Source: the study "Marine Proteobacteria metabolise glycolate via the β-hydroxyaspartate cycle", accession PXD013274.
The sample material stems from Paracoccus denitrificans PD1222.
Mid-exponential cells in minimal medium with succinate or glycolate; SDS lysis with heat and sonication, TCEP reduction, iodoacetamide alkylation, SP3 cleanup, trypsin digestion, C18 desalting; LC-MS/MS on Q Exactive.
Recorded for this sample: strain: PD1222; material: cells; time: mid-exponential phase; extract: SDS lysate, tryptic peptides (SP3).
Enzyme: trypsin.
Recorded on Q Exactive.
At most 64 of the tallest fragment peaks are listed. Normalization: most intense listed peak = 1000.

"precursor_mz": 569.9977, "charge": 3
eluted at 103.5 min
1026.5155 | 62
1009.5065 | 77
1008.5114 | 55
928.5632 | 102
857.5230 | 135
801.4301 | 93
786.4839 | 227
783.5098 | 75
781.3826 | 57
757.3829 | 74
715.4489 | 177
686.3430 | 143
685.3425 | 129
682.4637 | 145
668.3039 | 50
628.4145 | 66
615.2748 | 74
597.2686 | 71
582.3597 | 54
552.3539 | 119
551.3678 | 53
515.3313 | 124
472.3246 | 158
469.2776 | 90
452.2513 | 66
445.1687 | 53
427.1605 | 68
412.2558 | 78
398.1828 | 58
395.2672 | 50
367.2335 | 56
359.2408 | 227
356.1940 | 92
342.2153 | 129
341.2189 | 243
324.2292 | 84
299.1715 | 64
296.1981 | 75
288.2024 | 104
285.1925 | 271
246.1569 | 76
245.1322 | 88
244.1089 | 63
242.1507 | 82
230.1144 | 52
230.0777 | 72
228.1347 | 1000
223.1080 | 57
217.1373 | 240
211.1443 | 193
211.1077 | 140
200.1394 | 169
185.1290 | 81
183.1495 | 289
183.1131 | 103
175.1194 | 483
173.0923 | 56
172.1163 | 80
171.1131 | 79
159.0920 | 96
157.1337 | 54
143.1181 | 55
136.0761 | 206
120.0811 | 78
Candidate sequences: {"INIAGLNDNTIPILAR": "very strong"}
Mods: none
Precursor error: +2.0 ppm
Intensity explained: 61%
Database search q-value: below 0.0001
From protein: Aromatic-amino-acid aminotransferase (tyrB, P95468)
Stretches of unproven order: I1-N2, N7-N9
Fragment annotation:
1026.5155 | 62 = b10
1009.5065 | 77 = ?
1008.5114 | 55 = b10-H2O
928.5632 | 102 = ?
857.5230 | 135 = ?
801.4301 | 93 = ?
786.4839 | 227 = ?
783.5098 | 75 = y7
781.3826 | 57 = ?
757.3829 | 74 = ?
715.4489 | 177 = ?
686.3430 | 143 = ?
685.3425 | 129 = ?
682.4637 | 145 = y6
668.3039 | 50 = ?
628.4145 | 66 = ?
615.2748 | 74 = ?
597.2686 | 71 = ?
582.3597 | 54 = b6
552.3539 | 119 = y5-NH3
551.3678 | 53 = ?
515.3313 | 124 = ?
472.3246 | 158 = y4
469.2776 | 90 = b5
452.2513 | 66 = b5-NH3
445.1687 | 53 = internal NDNT
427.1605 | 68 = ?
412.2558 | 78 = b4
398.1828 | 58 = ?
395.2672 | 50 = internal PILA
367.2335 | 56 = ?
359.2408 | 227 = y3
356.1940 | 92 = internal NIAG
342.2153 | 129 = y3-NH3
341.2189 | 243 = b3
324.2292 | 84 = internal IPI
299.1715 | 64 = internal NIA
296.1981 | 75 = ?
288.2024 | 104 = ?
285.1925 | 271 = y5 2+
246.1569 | 76 = y2
245.1322 | 88 = ?
244.1089 | 63 = ?
242.1507 | 82 = internal IAG
230.1144 | 52 = ?
230.0777 | 72 = internal ND
228.1347 | 1000 = b2
223.1080 | 57 = ?
217.1373 | 240 = ?
211.1443 | 193 = internal IP
211.1077 | 140 = b2-NH3
200.1394 | 169 = a2
185.1290 | 81 = internal IA
183.1495 | 289 = internal IP-CO
183.1131 | 103 = ?
175.1194 | 483 = y1
173.0923 | 56 = ?
172.1163 | 80 = ?
171.1131 | 79 = internal GL
159.0920 | 96 = ?
157.1337 | 54 = internal IA-CO
143.1181 | 55 = internal GL-CO
136.0761 | 206 = ?
120.0811 | 78 = ?
Probably mixed in: MLAAYTQAAASLNLLR [z=3] - 245.1322 = b2, 288.2024 = y2, 515.3313 = y4, 628.4145 = y5, 715.4489 = y6, 786.4839 = y7, 857.5230 = y8, 928.5632 = y9